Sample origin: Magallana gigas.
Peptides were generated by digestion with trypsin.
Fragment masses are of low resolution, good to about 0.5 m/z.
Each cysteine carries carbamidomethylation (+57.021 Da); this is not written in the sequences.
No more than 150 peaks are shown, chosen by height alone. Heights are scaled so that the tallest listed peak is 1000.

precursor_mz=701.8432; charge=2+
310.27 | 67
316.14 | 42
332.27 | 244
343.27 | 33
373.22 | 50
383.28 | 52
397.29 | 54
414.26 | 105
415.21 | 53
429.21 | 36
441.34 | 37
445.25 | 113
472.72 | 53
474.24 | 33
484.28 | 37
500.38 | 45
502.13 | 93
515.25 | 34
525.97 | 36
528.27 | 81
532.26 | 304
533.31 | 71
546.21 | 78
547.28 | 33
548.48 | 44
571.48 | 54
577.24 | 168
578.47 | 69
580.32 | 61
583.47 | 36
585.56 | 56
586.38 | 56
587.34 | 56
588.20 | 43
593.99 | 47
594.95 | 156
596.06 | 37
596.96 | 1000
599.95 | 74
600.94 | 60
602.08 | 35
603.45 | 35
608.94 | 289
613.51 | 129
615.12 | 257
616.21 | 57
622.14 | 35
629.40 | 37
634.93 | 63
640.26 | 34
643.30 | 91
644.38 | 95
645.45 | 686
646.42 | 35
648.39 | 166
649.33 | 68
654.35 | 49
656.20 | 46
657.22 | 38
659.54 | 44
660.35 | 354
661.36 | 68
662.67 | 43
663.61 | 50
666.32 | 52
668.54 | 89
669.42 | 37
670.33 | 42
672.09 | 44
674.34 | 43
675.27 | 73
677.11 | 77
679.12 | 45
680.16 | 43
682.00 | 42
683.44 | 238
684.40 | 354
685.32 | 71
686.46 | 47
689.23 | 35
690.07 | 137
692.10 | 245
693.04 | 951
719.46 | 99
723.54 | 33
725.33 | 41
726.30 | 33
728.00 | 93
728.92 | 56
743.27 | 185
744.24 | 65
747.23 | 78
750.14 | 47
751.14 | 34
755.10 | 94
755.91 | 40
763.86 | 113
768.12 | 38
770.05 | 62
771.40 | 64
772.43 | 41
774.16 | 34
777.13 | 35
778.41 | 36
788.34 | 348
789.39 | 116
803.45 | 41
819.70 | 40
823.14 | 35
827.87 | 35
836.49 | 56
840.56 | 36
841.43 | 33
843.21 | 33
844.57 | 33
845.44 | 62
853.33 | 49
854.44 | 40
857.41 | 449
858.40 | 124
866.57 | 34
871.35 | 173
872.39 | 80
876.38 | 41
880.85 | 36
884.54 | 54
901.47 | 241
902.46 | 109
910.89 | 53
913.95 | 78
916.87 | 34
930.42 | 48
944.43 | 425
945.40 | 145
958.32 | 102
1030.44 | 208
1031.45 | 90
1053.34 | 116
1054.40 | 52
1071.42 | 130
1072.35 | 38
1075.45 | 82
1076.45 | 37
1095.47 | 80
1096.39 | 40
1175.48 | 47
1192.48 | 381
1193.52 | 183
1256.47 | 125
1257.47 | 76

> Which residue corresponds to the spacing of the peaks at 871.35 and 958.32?
The observed gap, 86.97, agrees with the residue mass of serine (S), 87.03.

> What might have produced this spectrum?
{"DAGEELQQSLGQK": 0.99}

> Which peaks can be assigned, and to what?
332.27: y3, 445.25: y4, 502.13: b5, 515.25: y5-NH3, 532.26: y5, 533.31: y5 isotope, 608.94: y11++, 615.12: b6, 616.21: b6 isotope, 643.30: y6-NH3, 644.38: y12++, 660.35: y6, 661.36: y6 isotope, 693.04: p-H2O++, 725.33: b7-H2O, 743.27: b7, 744.24: b7 isotope, 771.40: y7-NH3, 772.43: y7-NH3 isotope, 788.34: y7, 789.39: y7 isotope, 853.33: b8-H2O, 871.35: b8, 872.39: b8 isotope, 901.47: y8, 902.46: y8 isotope, 958.32: b9, 1030.44: y9, 1031.45: y9 isotope, 1053.34: b10-H2O, 1071.42: b10, 1072.35: b10 isotope, 1256.47: b12, 1257.47: b12 isotope

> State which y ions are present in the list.
y3, y4, y5, y6, y7, y8, y9, y11 and y12.

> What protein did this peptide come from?
3-hydroxyacyl-CoA dehydrogenase type-2 (A0A8W8LXK3), residues 45 to 57 (not unique: other genes encoding it, 2).